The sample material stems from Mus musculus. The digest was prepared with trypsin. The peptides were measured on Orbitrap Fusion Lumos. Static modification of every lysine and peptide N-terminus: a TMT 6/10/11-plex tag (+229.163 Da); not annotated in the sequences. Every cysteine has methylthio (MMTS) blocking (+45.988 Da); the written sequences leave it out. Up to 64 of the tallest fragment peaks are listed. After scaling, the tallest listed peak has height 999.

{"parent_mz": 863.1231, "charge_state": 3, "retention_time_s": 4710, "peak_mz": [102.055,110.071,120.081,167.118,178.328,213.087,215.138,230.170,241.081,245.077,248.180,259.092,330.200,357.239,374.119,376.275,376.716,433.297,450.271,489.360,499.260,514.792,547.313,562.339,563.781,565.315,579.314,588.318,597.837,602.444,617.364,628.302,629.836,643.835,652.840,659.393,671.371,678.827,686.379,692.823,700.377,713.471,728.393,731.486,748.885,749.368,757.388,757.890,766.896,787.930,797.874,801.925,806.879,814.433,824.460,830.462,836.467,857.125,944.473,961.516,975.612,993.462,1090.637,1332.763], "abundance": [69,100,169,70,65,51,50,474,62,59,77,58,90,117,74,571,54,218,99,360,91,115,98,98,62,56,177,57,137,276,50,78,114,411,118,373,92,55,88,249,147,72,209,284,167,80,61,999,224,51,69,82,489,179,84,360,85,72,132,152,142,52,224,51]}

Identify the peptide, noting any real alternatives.
  KGS[Phospho]GEEEEIDIMELLK | near certain

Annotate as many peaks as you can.
- 376.275: y1
- 489.360: y2
- 602.444: y3
- 731.486: y4
- 975.612: y6
- 1090.637: y7
- 1332.763: y9
- 499.260: b5^2+
- 563.781: b6^2+
- 628.302: b7^2+
- 692.823: b8^2+
- 749.368: b9^2+
- 806.879: b10^2+
- 993.462: b13^2+
- 713.471: b3-H3PO4
- 357.239: b3-H3PO4^2+
- 450.271: b5-H3PO4^2+
- 514.792: b6-H3PO4^2+
- 579.314: b7-H3PO4^2+
- 643.835: b8-H3PO4^2+
- 700.377: b9-H3PO4^2+
- 757.890: b10-H3PO4^2+
- 797.874: b10-H2O^2+
- 814.433: b11-H3PO4^2+
- 944.473: b13-H3PO4^2+
- 830.462: parent-H3PO4^3+
- 857.125: parent-H2O^3+
- 241.081: internal EE-H2O
- 259.092: internal EE
- 102.055: imm E
- 230.170: tag ion

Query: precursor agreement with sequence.
Taking 863.1230 as the calculated m/z, the error equals +0.1 ppm.

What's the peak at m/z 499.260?
Peak m/z 499.260 -> b5^2+: the first 5 residues (KGSGE), charge 2+.